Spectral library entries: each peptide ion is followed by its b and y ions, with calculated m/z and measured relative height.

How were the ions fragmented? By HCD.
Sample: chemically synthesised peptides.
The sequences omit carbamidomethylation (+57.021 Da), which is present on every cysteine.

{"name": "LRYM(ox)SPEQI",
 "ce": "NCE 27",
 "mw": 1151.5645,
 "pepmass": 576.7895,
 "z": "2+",
 "peakList": [[132.102, 18, "y1+"], [260.160, 19, "y2+"], [270.192, 8, "b2+"], [334.165, 6, "b5++"], [382.692, 9, "b6++"], [447.213, 30, "b7++"], [486.256, 12, "y4+"], [511.242, 23, "b8++"], [520.247, 2, "y8++"], [573.288, 5, "y5+"], [580.291, 27, "b4+"], [667.323, 80, "b5+"], [764.376, 2, "b6+"], [893.419, 100, "b7+"], [1021.477, 42, "b8+"]]}

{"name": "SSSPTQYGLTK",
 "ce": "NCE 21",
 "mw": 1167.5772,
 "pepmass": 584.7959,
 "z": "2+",
 "peakList": [[147.113, 2, "y1+"], [175.071, 12, "b2+"], [248.160, 6, "y2+"], [262.103, 7, "b3+"], [405.721, 1, "y7++"], [418.266, 6, "y4+"], [454.248, 89, "y8++"], [497.764, 100, "y9++"], [541.280, 4, "y10++"], [581.329, 9, "y5+"], [588.262, 2, "b6+"], [709.388, 3, "y6+"], [751.326, 1, "b7+"], [810.436, 6, "y7+"], [907.488, 43, "y8+"], [921.431, 1, "b9+"], [994.520, 17, "y9+"]]}

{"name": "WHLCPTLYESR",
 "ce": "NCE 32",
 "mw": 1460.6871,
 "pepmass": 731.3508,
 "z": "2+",
 "peakList": [[175.119, 7, "y1+"], [262.151, 19, "y2+"], [324.146, 100, "b2+"], [391.194, 2, "y3+"], [437.230, 37, "b3+"], [554.257, 5, "y4+"], [597.260, 6, "b4+"], [638.311, 29, "y10++"], [667.341, 3, "y5+"], [768.389, 4, "y6+"], [865.441, 66, "y7+"], [908.445, 1, "b7+"], [1025.472, 73, "y8+"], [1138.556, 98, "y9+"], [1200.551, 2, "b9+"], [1275.615, 3, "y10+"]]}